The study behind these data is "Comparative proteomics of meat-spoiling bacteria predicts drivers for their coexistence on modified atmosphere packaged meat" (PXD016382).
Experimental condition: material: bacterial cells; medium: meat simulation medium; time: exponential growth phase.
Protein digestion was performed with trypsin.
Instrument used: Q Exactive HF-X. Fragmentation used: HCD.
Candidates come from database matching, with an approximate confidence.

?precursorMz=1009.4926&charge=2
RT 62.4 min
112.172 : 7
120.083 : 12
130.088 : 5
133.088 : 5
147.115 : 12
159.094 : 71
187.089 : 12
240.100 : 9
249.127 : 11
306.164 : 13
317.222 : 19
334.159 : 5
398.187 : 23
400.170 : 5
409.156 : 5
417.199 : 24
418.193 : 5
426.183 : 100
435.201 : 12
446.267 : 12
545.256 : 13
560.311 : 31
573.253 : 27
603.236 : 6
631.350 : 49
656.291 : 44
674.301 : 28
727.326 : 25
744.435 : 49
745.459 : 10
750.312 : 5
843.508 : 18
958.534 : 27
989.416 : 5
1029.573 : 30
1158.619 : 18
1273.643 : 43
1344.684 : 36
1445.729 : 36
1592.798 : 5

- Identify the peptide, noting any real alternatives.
  [-17.0265]-QQWFTADEADVLANEGLK - 99%

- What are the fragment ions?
  F immonium (120.083); y1-NH3 (130.088); y1 (147.115); W immonium (159.094); b2 (240.100); int. FT (249.127); int. WF-CO (306.164); y3 (317.222); int. WF (334.159); a3 (398.187); b3-NH3 (409.156); b3 (426.183); y4 (446.267); a4 (545.256); y5 (560.311); b4 (573.253); y6 (631.350); b5-H2O (656.291); b5 (674.301); b6-H2O (727.326); y7 (744.435); y8 (843.508); y9 (958.534); b8 (989.416); y10 (1029.573); y11 (1158.619); y12 (1273.643); y13 (1344.684); y14 (1445.729); y15 (1592.798)

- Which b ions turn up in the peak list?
  b2, b3, b4, b5 and b8.

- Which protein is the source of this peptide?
  Phosphoketolase family protein (KII88_08430, A0AB35G1H8, Leuconostoc gelidum), residues 608 to 625 (other genes whose proteins hold it: 1).